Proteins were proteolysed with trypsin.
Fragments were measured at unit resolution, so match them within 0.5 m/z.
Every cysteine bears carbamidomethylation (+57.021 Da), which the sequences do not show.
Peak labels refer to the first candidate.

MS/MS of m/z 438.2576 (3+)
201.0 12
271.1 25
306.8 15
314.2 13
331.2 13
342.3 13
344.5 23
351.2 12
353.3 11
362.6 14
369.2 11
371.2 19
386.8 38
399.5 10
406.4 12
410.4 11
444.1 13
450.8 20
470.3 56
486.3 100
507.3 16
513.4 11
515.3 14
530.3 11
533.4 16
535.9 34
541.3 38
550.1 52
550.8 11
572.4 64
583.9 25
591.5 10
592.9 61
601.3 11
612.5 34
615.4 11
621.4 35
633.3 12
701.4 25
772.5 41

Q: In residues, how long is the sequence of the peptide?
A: It contains 14 residues.

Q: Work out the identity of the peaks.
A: 572.4 is y6 | 592.9 is y13^2+ | 470.3 is b5 | 772.5 is y8 | 541.3 is b6 | 386.8 is y8^2+ | 701.4 is y7 | 271.1 is b6^2+ | 583.9 is b13^2+ or y13-18^2+ | 371.2 is b4 or b8^2+ | 306.8 is b7^2+ | 515.3 is y5 | 331.2 is y3 | 351.2 is y7^2+ | 513.4 is a6

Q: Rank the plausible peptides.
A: KAGNVAAEGAIAIK
ID confidence: 0.99

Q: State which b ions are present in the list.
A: b5, b6 and b7.

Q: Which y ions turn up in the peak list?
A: y3, y5, y6, y7, y8 and y13.

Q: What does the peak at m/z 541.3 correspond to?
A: The signal at m/z 541.3 is annotated b6: the first 6 residues (KAGNVA), charge 1+.

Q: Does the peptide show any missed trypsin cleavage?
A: 1; cleavage was missed after K1.